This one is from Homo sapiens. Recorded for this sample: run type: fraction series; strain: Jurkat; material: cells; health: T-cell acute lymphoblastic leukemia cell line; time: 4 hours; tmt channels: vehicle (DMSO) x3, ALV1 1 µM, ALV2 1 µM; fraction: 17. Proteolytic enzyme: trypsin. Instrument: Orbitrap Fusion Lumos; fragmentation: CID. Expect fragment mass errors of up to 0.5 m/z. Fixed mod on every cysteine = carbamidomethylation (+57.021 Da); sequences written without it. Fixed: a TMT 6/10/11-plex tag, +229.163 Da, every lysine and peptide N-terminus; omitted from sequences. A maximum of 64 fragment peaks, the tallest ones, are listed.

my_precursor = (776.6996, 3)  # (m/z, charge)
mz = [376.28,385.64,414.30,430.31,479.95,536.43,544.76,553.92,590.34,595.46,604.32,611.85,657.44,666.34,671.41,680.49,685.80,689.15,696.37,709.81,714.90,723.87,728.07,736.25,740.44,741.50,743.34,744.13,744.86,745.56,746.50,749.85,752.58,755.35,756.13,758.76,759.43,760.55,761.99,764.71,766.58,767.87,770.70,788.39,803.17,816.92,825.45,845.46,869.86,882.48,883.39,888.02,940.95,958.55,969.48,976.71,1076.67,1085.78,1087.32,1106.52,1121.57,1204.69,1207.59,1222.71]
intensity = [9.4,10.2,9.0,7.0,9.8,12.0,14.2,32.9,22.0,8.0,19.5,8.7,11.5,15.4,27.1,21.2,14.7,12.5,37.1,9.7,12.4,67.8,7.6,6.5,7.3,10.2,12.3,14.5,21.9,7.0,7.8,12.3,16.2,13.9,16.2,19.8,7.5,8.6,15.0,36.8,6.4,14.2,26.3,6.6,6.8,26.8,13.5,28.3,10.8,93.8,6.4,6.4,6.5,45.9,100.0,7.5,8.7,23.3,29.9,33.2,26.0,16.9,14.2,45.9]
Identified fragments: 969.48 y6, 882.48 y5, 723.87 b11++, 958.55 b7, 1222.71 b9, 696.37 y3, 1106.52 y7, 553.92 y7++, 845.46 b6, 671.41 b10-H2O++, 816.92 b13++, 1121.57 b8, 590.34 b3, 680.49 b10++, 604.32 y8++, 1204.69 b9-H2O, 752.58 b12++, 685.80 y9++, 1207.59 y8, 825.45 y4, 714.90 b11-H2O++, 536.43 y2, 869.86 y13++, 376.28 y1, 611.85 b9++, 595.46 y8-H2O++, 430.31 b2, 788.39 b5, 940.95 y14-H2O++, 883.39 y5 M+1, 888.02 b14-H2O++
Proposed sequence: EACPTGLYTHSGECCK (prob. 99%)
Calculated monoisotopic mass: 2327.0750 Da | Mass error: +0.8 ppm | Bond coverage: 13 of 15 | Source protein: Tumor necrosis factor receptor superfamily member 16 (NGFR, P08138) | Taxon: Homo sapiens | Observed mass: 2327.077 Da | Residues whose order the peaks leave open: E1-A2, P4-T5